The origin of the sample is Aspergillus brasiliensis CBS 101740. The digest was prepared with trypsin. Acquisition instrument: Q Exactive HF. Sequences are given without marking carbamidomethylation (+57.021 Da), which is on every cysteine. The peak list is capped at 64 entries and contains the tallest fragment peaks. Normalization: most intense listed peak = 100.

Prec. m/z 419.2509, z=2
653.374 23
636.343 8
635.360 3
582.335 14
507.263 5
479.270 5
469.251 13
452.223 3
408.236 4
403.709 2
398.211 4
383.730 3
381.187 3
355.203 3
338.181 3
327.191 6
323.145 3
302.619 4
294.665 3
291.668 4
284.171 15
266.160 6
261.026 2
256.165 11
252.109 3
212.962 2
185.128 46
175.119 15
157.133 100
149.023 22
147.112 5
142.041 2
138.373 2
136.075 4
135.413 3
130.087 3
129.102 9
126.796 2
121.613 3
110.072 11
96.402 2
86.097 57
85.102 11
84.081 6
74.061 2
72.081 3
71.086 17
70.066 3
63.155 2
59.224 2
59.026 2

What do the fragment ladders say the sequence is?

Precursor m/z 419.2509 at 2+ works out to 836.487 Da neutral mass.

y ions in order from the C-terminus, measured from water plus a proton (19.018):
y1 147.112: +128.094 = K
y2 284.171: +137.059 = H
y3 398.211: +114.040 = N
y4 469.251: +71.040 = A
y5 582.335: +113.084 = L/I
y6 653.374: +71.039 = A
End of the y ladder to MH+: 184.12 = a gap consistent with A + L/I

Series: b; read from: N-terminus; start: a proton (1.007):
b2 185.128: +184.121 = a gap consistent with A + L/I
b3 256.165: +71.037 = A

Sequence with mass gaps: (184.121 Da)ALANHK. Read L as L or I.

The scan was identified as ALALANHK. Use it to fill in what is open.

184.121 = AL (calculated 184.121)
Calculated mass 836.487 Da; observed 836.487 Da.

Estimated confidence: secure, 99%
Marked peaks: immonium K-NH3 (84.081), immonium L/I (86.097), immonium H (110.072), y1-H2O+ (129.102), y1-NH3+ (130.087), y1+ (147.112), a2+ (157.133), b2+ (185.128), internal-NH (252.109), b3+ (256.165), y2-H2O+ (266.160), y2+ (284.171), y5++ (291.668), internal-ANH (323.145), y6++ (327.191), y3-NH3+ (381.187), y7++ (383.730), y3+ (398.211), y4-NH3+ (452.223), y4+ (469.251), y5+ (582.335), y6-NH3+ (636.343), y6+ (653.374)